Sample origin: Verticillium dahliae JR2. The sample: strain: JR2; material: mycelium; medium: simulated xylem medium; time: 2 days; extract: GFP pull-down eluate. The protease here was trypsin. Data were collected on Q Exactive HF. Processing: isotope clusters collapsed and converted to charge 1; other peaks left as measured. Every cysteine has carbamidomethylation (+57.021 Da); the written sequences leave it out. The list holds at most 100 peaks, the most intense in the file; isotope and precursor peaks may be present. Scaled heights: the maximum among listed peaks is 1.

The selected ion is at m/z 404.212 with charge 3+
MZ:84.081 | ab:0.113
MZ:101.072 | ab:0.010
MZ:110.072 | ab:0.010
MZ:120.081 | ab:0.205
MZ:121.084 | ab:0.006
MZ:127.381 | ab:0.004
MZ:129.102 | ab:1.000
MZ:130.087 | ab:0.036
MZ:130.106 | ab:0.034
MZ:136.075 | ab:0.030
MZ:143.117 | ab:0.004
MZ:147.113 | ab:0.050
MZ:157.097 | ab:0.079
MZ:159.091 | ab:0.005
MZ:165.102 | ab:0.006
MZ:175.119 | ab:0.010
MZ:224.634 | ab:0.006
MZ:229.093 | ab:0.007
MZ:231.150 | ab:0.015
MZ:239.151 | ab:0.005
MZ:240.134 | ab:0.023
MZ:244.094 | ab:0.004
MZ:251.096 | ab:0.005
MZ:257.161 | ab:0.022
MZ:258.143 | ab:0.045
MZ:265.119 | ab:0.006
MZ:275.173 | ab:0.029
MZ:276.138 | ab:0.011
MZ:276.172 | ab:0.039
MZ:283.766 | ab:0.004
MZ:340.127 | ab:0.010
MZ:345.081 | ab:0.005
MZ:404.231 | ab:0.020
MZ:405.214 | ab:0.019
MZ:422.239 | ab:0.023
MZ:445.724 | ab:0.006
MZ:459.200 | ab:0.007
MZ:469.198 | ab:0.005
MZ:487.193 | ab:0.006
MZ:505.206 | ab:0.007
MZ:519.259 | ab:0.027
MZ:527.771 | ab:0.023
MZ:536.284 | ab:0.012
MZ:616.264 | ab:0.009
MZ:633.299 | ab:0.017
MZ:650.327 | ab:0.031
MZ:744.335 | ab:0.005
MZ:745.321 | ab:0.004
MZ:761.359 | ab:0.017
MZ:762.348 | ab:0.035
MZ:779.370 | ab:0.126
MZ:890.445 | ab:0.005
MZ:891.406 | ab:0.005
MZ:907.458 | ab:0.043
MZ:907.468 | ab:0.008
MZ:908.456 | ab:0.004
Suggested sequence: GVFKENNFQK, 0.99
PTMs: none | Molecular formula: C55H83N15O16 | Explained intensity: 91% | Bond coverage: 8 of 9 | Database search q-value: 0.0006 | Precursor neutral mass: 1209.614 Da
Assignments: 147.113 (y1); 275.173 (y2); 422.239 (y3); 536.284 (y4); 650.327 (y5); 779.370 (y6); 907.458 (y7); 527.771 (y8++); 157.097 (b2); 130.087 (y1-NH3); 257.161 (y2-H2O); 258.143 (y2-NH3); 404.231 (y3-H2O); 519.259 (y4-NH3); 633.299 (y5-NH3); 761.359 (y6-H2O); 762.348 (y6-NH3); 890.445 (y7-NH3); 445.724 (y7-NH3++); 129.102 (a2); 276.172 (a3); 229.093 (internal NN); 244.094 (internal EN); 405.214 (internal FKE); 505.206 (internal ENNF); 84.081 (immonium K-NH3); 101.072 (immonium Q); 120.081 (immonium F); 121.084 (immonium F M+1); 130.106 (a2 M+1); 908.456 (y7 M+1)